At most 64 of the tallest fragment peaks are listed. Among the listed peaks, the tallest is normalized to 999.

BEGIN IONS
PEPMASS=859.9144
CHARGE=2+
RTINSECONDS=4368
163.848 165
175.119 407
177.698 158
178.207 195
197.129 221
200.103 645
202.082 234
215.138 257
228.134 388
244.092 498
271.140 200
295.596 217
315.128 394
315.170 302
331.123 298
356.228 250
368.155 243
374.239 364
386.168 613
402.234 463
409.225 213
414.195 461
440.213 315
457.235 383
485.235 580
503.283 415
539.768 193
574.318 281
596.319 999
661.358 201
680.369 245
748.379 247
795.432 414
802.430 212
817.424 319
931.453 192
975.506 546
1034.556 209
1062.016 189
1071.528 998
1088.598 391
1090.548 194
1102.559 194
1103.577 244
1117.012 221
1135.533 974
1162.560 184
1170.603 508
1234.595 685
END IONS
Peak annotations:
200.103  b3
244.092  internal-GAD
271.140  b4
315.128  internal-AGAD
356.228  y3-18
368.155  b5-18
374.239  y3
386.168  b5
457.235  y8-18^2
485.235  b6
503.283  y4
574.318  y5
802.430  y7
1071.528  y10-64
1135.533  y10
1170.603  y11-64
1234.595  y11
Possible peptides:
* AAGADVVGM[+15.9949]EDLAEQVK (secure, 99%)
Molecular formula: C71H119N19O28S
Calculated monoisotopic mass: 1717.8193 Da
Bonds covered: 9 of 16
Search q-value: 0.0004
From protein: Large ribosomal subunit protein uL1 (rplA, Q1LI17)
Protein positions: 89-105
Residues whose order the peaks leave open: A1-G3, G8-E10, D11-L12, Q15-K17

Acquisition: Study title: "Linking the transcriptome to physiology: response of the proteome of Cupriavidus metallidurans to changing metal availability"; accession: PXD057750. The sample originates from Cupriavidus metallidurans CH34. Conditions of this sample: medium: Tris-buffered mineral salt medium with sodium gluconate. The digest was prepared with trypsin. Fragmentation was carried out by HCD, with Orbitrap Exploris 480 as the instrument.